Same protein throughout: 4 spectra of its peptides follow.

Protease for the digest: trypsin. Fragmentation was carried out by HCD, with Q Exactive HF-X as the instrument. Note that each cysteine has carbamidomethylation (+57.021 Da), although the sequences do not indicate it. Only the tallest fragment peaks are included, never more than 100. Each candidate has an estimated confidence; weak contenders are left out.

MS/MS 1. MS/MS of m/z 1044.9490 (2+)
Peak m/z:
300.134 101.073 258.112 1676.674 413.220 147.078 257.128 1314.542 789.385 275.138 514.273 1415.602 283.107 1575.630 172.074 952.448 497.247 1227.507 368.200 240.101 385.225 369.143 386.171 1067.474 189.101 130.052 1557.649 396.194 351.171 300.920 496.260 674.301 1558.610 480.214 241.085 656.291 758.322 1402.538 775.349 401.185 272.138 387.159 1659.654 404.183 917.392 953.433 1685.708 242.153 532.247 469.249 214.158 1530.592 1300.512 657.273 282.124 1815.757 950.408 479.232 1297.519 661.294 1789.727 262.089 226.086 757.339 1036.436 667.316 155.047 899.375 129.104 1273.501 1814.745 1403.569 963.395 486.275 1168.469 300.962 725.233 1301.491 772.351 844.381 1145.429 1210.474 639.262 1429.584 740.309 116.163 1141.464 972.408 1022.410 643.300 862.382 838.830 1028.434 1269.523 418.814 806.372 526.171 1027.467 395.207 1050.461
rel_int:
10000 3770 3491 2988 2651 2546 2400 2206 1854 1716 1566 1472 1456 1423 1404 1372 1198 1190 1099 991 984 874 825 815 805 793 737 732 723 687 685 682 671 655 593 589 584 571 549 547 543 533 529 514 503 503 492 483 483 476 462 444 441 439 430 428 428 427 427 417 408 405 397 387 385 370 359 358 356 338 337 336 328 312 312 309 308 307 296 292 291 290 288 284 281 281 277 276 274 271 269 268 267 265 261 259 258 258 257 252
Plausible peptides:
* GNQITCTSCDYKEQEQQ [99%]
Fragment annotation: 101.073: imm. Q | 130.052: y1-17 | 147.078: y1 | 155.047: b2-17 | 172.074: b2 | 214.158: QI-28 internal | 242.153: QI internal | 257.128: y2-18 | 258.112: y2-17 | 262.089: TC internal | 272.138: a3 | 275.138: y2 | 282.124: b3-18 | 283.107: b3-17 | 300.134: b3 | 385.225: a4 | 386.171: y3-18 | 387.159: y3-17 | 395.207: b4-18 | 396.194: b4-17 | 404.183: y3 | 413.220: b4 | 486.275: a5 | 496.260: b5-18 | 497.247: b5-17 | 514.273: b5 | 532.247: y4 | 656.291: b6-18 | 657.273: b6-17 | 661.294: y5 | 674.301: b6 | 757.339: b7-18 | 758.322: b7-17 | 772.351: y6-17 | 775.349: b7 | 789.385: y6 | 838.830: y13^2+ | 844.381: b8-18 | 862.382: b8 | 899.375: b15-17^2+ | 950.408: y15-18^2+ | 952.448: y7 | 963.395: b16-17^2+ | 1022.410: b9 | 1036.436: precursor-17^2+ | 1050.461: y8-17 | 1067.474: y8 | 1210.474: y9-17 | 1227.507: y9 | 1297.519: y10-17 | 1300.512: b11 | 1314.542: y10 | 1415.602: y11 | 1557.649: b13 | 1558.610: y12-17 | 1575.630: y12 | 1659.654: y13-17 | 1676.674: y13 | 1685.708: b14 | 1814.745: b15 | 1815.757: b15 isotope

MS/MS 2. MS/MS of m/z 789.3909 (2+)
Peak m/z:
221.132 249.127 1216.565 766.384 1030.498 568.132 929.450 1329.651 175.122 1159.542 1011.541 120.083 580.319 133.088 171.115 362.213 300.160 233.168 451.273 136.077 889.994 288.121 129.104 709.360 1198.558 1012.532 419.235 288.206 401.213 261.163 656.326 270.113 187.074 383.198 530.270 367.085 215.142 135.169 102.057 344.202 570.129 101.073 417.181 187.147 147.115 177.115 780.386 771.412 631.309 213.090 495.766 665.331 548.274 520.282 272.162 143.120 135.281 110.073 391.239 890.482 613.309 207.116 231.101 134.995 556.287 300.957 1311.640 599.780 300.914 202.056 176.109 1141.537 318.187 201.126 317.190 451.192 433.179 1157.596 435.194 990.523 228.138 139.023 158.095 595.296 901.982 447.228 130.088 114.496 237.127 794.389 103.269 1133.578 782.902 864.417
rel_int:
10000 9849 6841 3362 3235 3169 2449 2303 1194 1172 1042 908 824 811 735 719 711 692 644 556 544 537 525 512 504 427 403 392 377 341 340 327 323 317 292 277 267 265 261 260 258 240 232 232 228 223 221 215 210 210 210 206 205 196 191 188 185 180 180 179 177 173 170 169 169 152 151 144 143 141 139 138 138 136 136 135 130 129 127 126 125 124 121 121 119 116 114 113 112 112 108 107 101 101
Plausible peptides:
* TFIGETYGEEYLR [99%]
Fragment annotation: 102.057: imm. E | 120.083: imm. F | 136.077: imm. Y | 143.120: IG-28 internal | 158.095: y1-17 | 171.115: IG internal | 175.122: y1 | 187.074: GE internal | 213.090: ET-18 internal | 221.132: a2 | 231.101: ET internal | 233.168: FI-28 internal | 249.127: b2 | 261.163: FI internal | 270.113: GET-18 internal | 288.121: GET internal | 288.206: y2 | 300.160: IGE internal | 318.187: FIG internal | 344.202: b3-18 | 362.213: b3 | 391.239: a4 | 419.235: b4 | 447.228: FIGE internal | 451.192: GETY internal | 451.273: y3 | 520.282: a5 | 530.270: b5-18 | 548.274: b5 | 580.319: y4 | 599.780: y10-18^2+ | 656.326: y11-18^2+ | 665.331: y11^2+ | 709.360: y5 | 766.384: y6 | 780.386: precursor-18^2+ | 794.389: b7-18 | 929.450: y7 | 1030.498: y8 | 1141.537: y9-18 | 1159.542: y9 | 1198.558: y10-18 | 1216.565: y10 | 1311.640: y11-18 | 1329.651: y11

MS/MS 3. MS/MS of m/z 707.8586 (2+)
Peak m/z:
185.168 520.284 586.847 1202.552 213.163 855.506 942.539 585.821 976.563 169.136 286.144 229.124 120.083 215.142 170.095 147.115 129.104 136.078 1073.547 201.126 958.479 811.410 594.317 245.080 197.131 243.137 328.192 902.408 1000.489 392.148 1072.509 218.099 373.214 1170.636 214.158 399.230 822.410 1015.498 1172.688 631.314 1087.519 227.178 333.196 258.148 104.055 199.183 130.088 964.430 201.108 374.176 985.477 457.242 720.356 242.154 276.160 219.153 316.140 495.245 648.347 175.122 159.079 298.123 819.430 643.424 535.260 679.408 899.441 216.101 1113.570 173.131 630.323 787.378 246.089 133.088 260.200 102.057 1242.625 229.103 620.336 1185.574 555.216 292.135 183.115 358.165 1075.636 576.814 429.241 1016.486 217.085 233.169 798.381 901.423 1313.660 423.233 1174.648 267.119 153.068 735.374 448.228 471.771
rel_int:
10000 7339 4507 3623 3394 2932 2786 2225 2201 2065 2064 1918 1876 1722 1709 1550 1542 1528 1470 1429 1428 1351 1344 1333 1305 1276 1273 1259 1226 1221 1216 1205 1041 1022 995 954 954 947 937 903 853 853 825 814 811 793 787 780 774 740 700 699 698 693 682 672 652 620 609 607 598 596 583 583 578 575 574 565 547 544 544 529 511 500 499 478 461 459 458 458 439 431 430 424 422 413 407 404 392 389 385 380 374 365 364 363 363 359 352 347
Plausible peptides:
* VIDEFYQPFEK [99%]
Fragment annotation: 102.057: imm. E | 120.083: imm. F | 129.104: y1-18 | 130.088: y1-17 | 136.078: imm. Y | 147.115: y1 | 185.168: a2 | 213.163: b2 | 258.148: y2-18 | 276.160: y2 | 328.192: b3 | 358.165: IDE internal | 374.176: PFE internal | 392.148: DEF internal | 423.233: y3 | 520.284: y4 | 535.260: y8-18^2+ | 555.216: DEFY internal | 631.314: y5-17 | 648.347: y5 | 811.410: y6 | 958.479: y7 | 1087.519: y8 | 1202.552: y9

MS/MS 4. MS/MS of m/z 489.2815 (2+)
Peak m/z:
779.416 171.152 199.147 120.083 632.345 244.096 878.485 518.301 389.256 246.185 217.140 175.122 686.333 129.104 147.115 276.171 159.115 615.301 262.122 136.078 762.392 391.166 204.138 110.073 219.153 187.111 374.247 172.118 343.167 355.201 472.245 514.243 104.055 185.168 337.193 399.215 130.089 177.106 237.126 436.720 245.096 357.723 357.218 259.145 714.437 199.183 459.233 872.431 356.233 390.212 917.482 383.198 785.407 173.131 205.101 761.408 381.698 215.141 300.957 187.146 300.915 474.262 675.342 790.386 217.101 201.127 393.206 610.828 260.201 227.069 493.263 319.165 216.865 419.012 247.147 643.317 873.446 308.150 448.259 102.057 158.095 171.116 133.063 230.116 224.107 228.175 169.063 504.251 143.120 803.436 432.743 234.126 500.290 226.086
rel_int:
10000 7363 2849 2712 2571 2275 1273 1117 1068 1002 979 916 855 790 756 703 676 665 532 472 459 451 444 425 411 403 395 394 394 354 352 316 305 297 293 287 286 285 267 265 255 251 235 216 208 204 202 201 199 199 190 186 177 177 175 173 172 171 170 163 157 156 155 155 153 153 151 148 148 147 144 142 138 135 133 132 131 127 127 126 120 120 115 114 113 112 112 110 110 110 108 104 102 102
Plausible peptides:
* VVFNEITR [99%]
Fragment annotation: 102.057: imm. E | 120.083: imm. F | 158.095: y1-17 | 171.152: a2 | 175.122: y1 | 187.146: IT-28 internal | 199.147: b2 | 215.141: IT internal | 219.153: VF-28 internal | 226.086: NE-18 internal | 234.126: FN-28 internal | 244.096: NE internal | 247.147: VF internal | 259.145: y2-17 | 262.122: FN internal | 276.171: y2 | 381.698: y6-17^2+ | 389.256: y3 | 390.212: y6^2+ | 391.166: FNE internal | 500.290: y4-18 | 504.251: FNEI internal | 518.301: y4 | 632.345: y5 | 761.408: y6-18 | 762.392: y6-17 | 779.416: y6 | 803.436: b7 | 878.485: y7

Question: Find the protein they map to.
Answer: DNA topoisomerase 1 (topA, A0A1D2KVS2, Brochothrix thermosphacta).

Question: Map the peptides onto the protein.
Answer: VVFNEITR (108-115), TFIGETYGEEYLR (316-328), VIDEFYQPFEK (546-556), GNQITCTSCDYKEQEQQ (676-692).

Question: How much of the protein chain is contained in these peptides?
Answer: Residue count: 49 covered of 692 total (7%).